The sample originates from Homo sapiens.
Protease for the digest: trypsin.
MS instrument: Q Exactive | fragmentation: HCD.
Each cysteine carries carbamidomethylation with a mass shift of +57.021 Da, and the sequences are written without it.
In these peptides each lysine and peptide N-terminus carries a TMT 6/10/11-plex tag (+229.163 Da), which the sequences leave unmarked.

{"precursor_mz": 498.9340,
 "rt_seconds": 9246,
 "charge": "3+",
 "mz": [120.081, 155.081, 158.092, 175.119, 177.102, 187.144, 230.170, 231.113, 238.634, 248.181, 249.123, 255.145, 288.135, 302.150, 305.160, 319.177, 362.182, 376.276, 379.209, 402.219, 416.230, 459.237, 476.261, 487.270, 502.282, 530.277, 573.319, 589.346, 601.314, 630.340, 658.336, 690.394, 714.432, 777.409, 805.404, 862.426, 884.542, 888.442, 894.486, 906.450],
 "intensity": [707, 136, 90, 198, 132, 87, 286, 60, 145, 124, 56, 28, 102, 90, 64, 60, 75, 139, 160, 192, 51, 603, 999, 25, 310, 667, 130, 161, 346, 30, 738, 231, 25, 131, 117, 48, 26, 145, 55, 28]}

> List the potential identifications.
GDGAAGFTLPGFR
Posterior probability: 0.99
Next best: none

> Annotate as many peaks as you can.
* 476.261 = y4
* 658.336 = b6
* 120.081 = imm. F
* 530.277 = b4
* 459.237 = b3
* 601.314 = b5
* 502.282 = a4
* 230.170 = whole tag
* 690.394 = y6
* 175.119 = y1
* 402.219 = b2
* 589.346 = y5
* 379.209 = y3
* 238.634 = y4^2+
* 888.442 = b8-H2O
* 155.081 = PG internal
* 777.409 = a7
* 573.319 = a5
* 805.404 = b7
* 158.092 = y1-NH3
* 302.150 = PGF internal
* 362.182 = y3-NH3
* 305.160 = y2-NH3
* 231.113 = FT-H2O internal
* 249.123 = FT internal
* 894.486 = y8
* 630.340 = a6
* 906.450 = b8

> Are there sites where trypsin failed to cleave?
No missed cleavages.

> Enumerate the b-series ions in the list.
b2, b3, b4, b5, b6, b7 and b8.

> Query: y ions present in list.
y1, y3, y4, y5, y6 and y8.

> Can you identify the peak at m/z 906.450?
You are looking at b8 at m/z 906.450, which corresponds to the first 8 residues (GDGAAGFT), charge 1+.